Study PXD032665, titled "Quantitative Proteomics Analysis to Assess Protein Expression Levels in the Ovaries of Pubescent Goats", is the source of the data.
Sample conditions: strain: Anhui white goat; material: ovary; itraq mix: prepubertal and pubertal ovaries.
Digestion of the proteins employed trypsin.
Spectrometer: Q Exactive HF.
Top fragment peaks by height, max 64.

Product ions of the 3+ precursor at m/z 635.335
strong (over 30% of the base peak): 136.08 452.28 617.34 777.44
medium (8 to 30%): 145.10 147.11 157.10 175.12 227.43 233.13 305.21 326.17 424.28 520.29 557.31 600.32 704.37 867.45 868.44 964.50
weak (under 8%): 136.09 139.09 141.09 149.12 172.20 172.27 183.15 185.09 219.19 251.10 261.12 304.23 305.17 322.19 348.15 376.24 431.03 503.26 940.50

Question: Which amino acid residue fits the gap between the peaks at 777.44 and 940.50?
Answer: Taking the difference yields 163.06, in agreement with tyrosine (Y), residue mass 163.06.

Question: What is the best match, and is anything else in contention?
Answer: [iTRAQ8plex]-FPIDYPYSPPTFR
ID confidence: 0.99

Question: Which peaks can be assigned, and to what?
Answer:
175.12: y1 +R
322.19: y2 +F
520.29: y4 +PT
617.34: y5 +P
704.37: y6 +S
867.45: y7 +Y
964.50: y8 +P
452.28: b1 +[iTRAQ8plex]-F
777.44: b4 +PID
940.50: b5 +Y
305.17: y2-NH3
503.26: y4-NH3
600.32: y5-NH3
424.28: a1
157.10: internal SP-CO
185.09: internal SP
233.13: internal YP-CO
251.10: internal YS
261.12: internal YP
326.17: internal PID
348.15: internal PYS
136.08: imm. Y

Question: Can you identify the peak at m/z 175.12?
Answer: The m/z 175.12 peak is y1, meaning the last residue (R), charge 1+.

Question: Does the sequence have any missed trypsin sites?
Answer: Zero missed sites.